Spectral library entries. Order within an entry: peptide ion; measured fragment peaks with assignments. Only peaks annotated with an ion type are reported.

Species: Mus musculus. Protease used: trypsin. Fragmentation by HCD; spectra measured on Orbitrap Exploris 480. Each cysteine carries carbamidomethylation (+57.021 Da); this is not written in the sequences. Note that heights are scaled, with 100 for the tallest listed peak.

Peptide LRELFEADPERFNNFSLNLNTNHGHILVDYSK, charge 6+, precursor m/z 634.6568
102.055/13 (immonium E)
110.071/5 (immonium H)
120.081/100 (immonium F)
129.102/8 (y1-H2O)
130.086/3 (y1-NH3)
136.076/8 (immonium Y)
147.113/7 (y1)
173.129/11 (int SL-CO)
187.071/5 (int AD)
200.139/5 (int LN-CO)
201.122/3 (int SL)
228.135/6 (int LN)
234.146/9 (y2)
253.165/4 (b2-NH3)
277.118/3 (int FE)
397.208/11 (y3)
399.235/7 (b3)
484.324/7 (a4)
512.233/9 (y4)
512.319/20 (b4)
611.306/8 (y5)
644.317/4 (int PERFN)
659.391/22 (b5)
692.356/5 (y12++)
724.389/8 (y6)
749.375/12 (y13++)
758.358/13 (int PERFNN)
788.429/19 (b6)
805.917/5 (y14++)
806.422/6 (y14++ isotope)
854.430/4 (y15-NH3++)
859.466/4 (b7)
862.938/10 (y15++)
866.432/7 (b14++)
963.005/5 (y17++)
974.492/14 (b8)
1031.548/5 (y9)
Probability correct: 0.99